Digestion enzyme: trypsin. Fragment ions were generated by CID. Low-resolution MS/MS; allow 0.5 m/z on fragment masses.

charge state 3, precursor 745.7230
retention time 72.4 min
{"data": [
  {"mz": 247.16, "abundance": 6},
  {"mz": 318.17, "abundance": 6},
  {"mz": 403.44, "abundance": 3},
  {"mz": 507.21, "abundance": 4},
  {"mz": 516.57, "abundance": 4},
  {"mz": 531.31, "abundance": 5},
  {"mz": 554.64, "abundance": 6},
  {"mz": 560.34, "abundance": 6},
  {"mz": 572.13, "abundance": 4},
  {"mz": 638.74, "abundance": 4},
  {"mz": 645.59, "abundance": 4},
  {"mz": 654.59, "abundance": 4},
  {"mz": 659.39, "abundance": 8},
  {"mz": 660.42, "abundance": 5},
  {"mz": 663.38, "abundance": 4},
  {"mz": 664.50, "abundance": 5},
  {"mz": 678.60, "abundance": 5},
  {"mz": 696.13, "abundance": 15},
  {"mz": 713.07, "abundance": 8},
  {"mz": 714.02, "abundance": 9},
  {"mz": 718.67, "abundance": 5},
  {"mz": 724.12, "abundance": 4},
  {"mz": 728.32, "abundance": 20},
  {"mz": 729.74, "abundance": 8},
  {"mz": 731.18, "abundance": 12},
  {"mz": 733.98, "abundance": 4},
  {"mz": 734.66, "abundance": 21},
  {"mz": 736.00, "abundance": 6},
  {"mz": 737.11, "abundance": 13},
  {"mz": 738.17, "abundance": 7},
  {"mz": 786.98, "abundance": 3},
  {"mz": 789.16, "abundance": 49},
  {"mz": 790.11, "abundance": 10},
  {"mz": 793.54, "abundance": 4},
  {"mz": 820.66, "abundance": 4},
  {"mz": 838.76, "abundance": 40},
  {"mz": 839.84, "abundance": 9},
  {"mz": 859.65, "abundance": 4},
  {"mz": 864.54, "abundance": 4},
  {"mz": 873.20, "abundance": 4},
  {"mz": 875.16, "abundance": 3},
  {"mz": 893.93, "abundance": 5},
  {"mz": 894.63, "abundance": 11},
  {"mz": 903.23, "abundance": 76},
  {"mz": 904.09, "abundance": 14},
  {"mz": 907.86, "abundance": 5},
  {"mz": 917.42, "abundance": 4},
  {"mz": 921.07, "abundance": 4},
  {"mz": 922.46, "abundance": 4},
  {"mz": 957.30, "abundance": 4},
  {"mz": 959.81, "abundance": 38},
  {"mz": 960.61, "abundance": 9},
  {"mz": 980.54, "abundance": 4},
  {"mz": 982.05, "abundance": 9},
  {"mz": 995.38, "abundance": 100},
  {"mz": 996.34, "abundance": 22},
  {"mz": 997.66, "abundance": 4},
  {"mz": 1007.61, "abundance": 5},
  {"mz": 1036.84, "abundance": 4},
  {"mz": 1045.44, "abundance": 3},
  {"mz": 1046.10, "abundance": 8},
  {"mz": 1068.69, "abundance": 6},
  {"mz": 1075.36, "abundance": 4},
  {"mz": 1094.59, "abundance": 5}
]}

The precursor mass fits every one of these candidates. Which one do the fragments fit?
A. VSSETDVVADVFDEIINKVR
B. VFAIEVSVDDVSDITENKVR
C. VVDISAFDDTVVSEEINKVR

Pick B, VFAIEVSVDDVSDITENKVR. Count of matched b and y ions: 5 for A, 18 for B and 2 for C.

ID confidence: 0.99
Annotated peaks: b2+ at 247.16; b3+ at 318.17; b5+ at 560.34; b6+ at 659.39; y12++ at 696.13; b7-H2O+ or y6-H2O+ at 728.32; y14++ at 789.16; y15++ at 838.76; y7+ at 859.65; y16++ at 903.23; y17++ at 959.81; y18++ at 995.38; y19++ at 1068.69